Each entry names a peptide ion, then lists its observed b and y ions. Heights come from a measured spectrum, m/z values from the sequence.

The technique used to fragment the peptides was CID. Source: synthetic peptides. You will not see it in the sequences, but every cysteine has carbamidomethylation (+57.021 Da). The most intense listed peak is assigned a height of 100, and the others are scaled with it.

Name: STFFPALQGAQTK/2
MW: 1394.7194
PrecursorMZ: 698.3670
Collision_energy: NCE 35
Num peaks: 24
248.160 1 y2
336.155 9 b3
376.219 2 y3
447.256 3 y4
457.259 15 y9(2+)
483.224 12 b4
504.278 11 y5
530.793 17 y10(2+)
580.277 2 b5
604.327 15 y11(2+)
632.336 10 y6
651.314 4 b6
654.851 2 y12(2+)
745.420 6 y7
764.398 4 b7
816.457 5 y8
892.456 5 b8
913.510 100 y9
949.478 2 b9
1020.515 3 b10
1060.579 14 y10
1148.573 3 b11
1207.647 2 y11
1249.621 4 b12

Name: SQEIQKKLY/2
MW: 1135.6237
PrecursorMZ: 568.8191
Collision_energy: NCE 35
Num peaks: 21
182.081 11 y1
216.098 11 b2
276.181 2 y4(2+)
295.165 9 y2
345.140 11 b3
357.693 2 b6(2+)
396.753 6 y6(2+)
421.740 11 b7(2+)
423.260 8 y3
458.225 5 b4
461.274 21 y7(2+)
478.282 100 b8(2+)
525.303 7 y8(2+)
551.355 70 y4
586.283 5 b5
679.414 7 y5
714.378 2 b6
792.498 9 y6
842.473 23 b7
921.540 10 y7
955.557 14 b8

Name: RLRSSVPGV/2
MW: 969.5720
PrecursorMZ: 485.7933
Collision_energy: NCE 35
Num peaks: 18
175.108 2 y2
257.166 5 b4(2+)
270.192 4 b2
272.160 100 y3
300.682 29 b5(2+)
350.217 37 b6(2+)
371.229 7 y4
398.743 11 b7(2+)
407.743 4 y8(2+)
426.294 7 b3
427.254 27 b8(2+)
458.261 1 y5
513.326 1 b4
600.358 4 b5
699.426 18 b6
701.394 4 y7
814.478 10 y8
853.500 2 b8

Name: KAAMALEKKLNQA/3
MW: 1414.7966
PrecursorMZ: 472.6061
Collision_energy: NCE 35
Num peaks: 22
200.139 3 b2
218.114 1 y2
271.176 1 b3
332.156 1 y3
351.219 5 y6(2+)
358.194 2 b7(2+)
402.217 3 b4
415.740 10 y7(2+)
422.241 5 b8(2+)
445.241 6 y4
486.289 1 b9(2+)
507.801 1 y9(2+)
542.831 4 b10(2+)
573.336 7 y5
586.338 5 b6
599.852 11 b11(2+)
608.840 16 y11(2+)
644.358 100 y12(2+)
663.882 2 b12(2+)
701.430 2 y6
715.381 3 b7
830.473 2 y7

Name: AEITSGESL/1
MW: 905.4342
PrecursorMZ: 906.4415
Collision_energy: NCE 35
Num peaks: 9
314.171 4 b3
415.219 5 b4
492.230 27 y5
502.251 8 b5
559.272 12 b6
593.278 51 y6
688.315 100 b7
706.362 35 y7
775.347 71 b8

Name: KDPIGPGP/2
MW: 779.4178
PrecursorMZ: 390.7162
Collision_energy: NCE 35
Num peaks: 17
116.071 13 y1
173.092 9 y2
227.637 5 b4(2+)
244.129 27 b2
256.147 2 b5(2+)
270.145 33 y3
304.674 5 b6(2+)
327.166 94 y4
333.184 11 b7(2+)
341.182 8 b3
440.250 6 y5
454.266 100 b4
511.287 44 b5
537.303 59 y6
608.340 6 b6
652.330 5 y7
665.362 31 b7

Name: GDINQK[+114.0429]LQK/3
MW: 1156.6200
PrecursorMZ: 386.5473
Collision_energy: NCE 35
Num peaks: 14
147.113 12 y1
173.056 22 b2
275.171 8 y2
286.140 7 b3
315.700 15 y4(2+)
379.730 14 y5(2+)
400.183 4 b4
436.751 58 y6(2+)
442.235 7 b7(2+)
493.293 100 y7(2+)
506.265 10 b8(2+)
528.241 8 b5
550.807 8 y8(2+)
630.393 2 y4

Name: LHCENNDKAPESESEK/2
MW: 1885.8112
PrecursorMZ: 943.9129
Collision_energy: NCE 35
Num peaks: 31
363.187 6 y3
411.181 6 b3
492.230 3 y4
540.224 5 b4
579.262 17 y5
654.266 4 b5
674.305 2 y12(2+)
698.302 2 b12(2+)
708.305 2 y6
762.823 3 b13(2+)
768.309 8 b6
805.357 100 y7
806.339 15 b14(2+)
818.841 58 y14(2+)
870.860 23 b15(2+)
876.395 37 y8
883.336 40 b7
887.371 25 y15(2+)
1004.490 37 y9
1011.431 23 b8
1082.468 36 b9
1119.516 6 y10
1179.521 1 b10
1233.559 8 y11
1308.564 14 b11
1347.602 12 y12
1395.596 1 b12
1476.645 8 y13
1524.638 12 b13
1611.670 3 b14
1636.676 16 y14

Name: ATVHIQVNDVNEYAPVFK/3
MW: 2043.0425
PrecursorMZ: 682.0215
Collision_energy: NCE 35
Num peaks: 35
294.181 4 y2
409.219 1 b4
427.226 2 y7(2+)
432.240 3 b8(2+)
484.248 36 y8(2+)
490.302 83 y4
522.303 7 b5
533.782 6 y9(2+)
539.288 34 b10(2+)
561.340 44 y5
591.295 2 y10(2+)
596.309 28 b11(2+)
648.317 5 y11(2+)
650.362 10 b6
660.831 100 b12(2+)
697.851 4 y12(2+)
724.403 70 y6
742.362 26 b13(2+)
749.430 13 b7
761.880 4 y13(2+)
777.881 39 b14(2+)
818.422 4 y14(2+)
826.407 2 b15(2+)
853.445 26 y7
863.473 7 b8
875.942 7 b16(2+)
886.952 3 y15(2+)
936.486 3 y16(2+)
949.476 16 b17(2+)
967.488 66 y8
978.500 28 b9
1066.557 2 y9
1077.569 28 b10
1181.584 2 y10
1191.612 2 b11

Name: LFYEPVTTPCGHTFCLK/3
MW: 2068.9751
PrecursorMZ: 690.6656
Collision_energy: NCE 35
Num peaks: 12
261.160 7 b2
424.223 4 b3
553.266 12 b4
560.257 2 y9(2+)
610.781 2 y10(2+)
661.305 3 y11(2+)
710.839 2 y12(2+)
759.366 48 y13(2+)
823.887 8 y14(2+)
905.900 100 b15(2+)
978.953 4 y16(2+)
1119.507 1 y9

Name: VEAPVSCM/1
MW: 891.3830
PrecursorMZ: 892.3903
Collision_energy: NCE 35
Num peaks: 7
310.089 2 y2
397.121 9 y3
496.189 12 y4
583.309 10 b6
593.242 100 y5
664.279 57 y6
743.339 25 b7

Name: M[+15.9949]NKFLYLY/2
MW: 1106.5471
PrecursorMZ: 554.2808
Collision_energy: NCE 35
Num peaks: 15
182.081 31 y1
262.086 3 b2
295.165 37 y2
390.181 6 b3
407.202 16 b6(2+)
423.742 4 y6(2+)
458.229 16 y3
463.744 100 b7(2+)
537.249 20 b4
571.313 2 y4
650.333 29 b5
718.381 5 y5
813.396 82 b6
846.476 4 y6
926.480 80 b7